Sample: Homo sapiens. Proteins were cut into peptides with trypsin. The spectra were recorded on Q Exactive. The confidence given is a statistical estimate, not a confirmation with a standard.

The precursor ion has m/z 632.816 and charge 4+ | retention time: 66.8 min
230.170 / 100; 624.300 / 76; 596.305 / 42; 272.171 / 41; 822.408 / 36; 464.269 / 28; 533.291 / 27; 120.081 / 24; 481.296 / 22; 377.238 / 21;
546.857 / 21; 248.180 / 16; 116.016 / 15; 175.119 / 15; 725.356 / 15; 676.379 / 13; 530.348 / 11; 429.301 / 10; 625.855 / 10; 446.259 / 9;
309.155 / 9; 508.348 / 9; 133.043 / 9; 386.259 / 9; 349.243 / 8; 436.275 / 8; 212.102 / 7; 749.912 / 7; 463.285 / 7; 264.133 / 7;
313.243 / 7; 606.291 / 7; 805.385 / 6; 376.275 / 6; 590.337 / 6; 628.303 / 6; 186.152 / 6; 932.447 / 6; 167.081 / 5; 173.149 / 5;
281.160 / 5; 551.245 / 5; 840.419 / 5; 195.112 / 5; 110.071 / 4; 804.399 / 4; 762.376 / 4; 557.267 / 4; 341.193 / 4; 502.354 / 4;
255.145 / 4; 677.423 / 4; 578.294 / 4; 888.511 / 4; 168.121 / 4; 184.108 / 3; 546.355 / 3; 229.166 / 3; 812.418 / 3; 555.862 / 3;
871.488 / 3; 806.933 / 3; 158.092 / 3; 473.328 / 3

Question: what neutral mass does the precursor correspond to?
2527.235 Da, from (m/z − 1.00728) × 4.

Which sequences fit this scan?
[TMT6plex]-FSC[Carbamidomethyl]PPNFTAK[TMT6plex]PPASES[Phospho]PR
Est. probability: 0.95
Runners-up: none found

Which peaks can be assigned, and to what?
175.119 = y1; 272.171 = y2; 377.238 = b1; 464.269 = b2; 624.300 = b3; 932.447 = b6; 158.092 = y1-NH3; 255.145 = y2-NH3; 341.193 = y3-H3PO4; 557.267 = y5-H3PO4; 822.408 = y8-H3PO4; 590.337 = y9-H3PO4²⁺; 625.855 = y10-H3PO4²⁺; 676.379 = y11-H3PO4²⁺; 749.912 = y12-H3PO4²⁺; 806.933 = y13-H3PO4²⁺; 446.259 = b2-H2O; 606.291 = b3-H2O; 349.243 = a1; 436.275 = a2; 596.305 = a3; 184.108 = int(PN-CO); 195.112 = int(PP); 212.102 = int(PN); 309.155 = int(PPN); 429.301 = int(AK[TMT6plex]); 530.348 = int(TAK[TMT6plex]); 628.303 = int(PPNFTA); 888.511 = int(PNFTAK[TMT6plex]); 120.081 = immonium F; 133.043 = immonium C(cam); 230.170 = intact tag

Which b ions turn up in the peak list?
b1, b2, b3 and b6.

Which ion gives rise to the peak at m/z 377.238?
It is b1 at m/z 377.238: the first residue (F), charge 1+.

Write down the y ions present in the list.
y1 and y2.